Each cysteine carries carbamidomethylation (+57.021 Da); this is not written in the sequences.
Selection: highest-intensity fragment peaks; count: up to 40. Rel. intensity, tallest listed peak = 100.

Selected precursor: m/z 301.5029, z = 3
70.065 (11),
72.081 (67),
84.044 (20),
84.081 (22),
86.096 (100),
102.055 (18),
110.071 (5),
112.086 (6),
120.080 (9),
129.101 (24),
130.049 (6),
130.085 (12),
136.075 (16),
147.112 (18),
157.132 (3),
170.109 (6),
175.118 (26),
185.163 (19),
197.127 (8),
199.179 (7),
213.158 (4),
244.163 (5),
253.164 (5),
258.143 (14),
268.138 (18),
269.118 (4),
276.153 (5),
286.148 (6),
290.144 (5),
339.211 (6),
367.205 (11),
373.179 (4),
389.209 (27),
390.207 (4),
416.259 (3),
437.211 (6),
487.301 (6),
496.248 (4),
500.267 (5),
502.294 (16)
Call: ERVELEK
ID confidence: very likely, 85%
Modified residues: none; Elemental formula: C38H67N11O14; Mass error: -0.0 ppm; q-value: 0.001; Protein match: Protein bassoon (Bsn, O88737); Protein's organism: Mus musculus; Measured neutral mass: 901.487 Da
Fragment matches:
mz,ion
86.096,imm L/I
72.081,imm V
129.101,y1-H2O
84.081,imm K-NH3
84.044,imm E-H2O
268.138,b2-H2O
147.112,y1
102.055,a1
258.143,y2-H2O
130.085,y1-NH3
367.205,b3-H2O
286.148,b2
112.086,imm R-NH3
500.267,y4-H2O
276.153,y2
496.248,b4-H2O

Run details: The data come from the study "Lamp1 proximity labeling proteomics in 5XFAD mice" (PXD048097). The sample material stems from Mus musculus. Experimental condition: treatment: proximity labeling with Lamp1 bait. Digestion protease: trypsin. Measured on Q Exactive (HCD).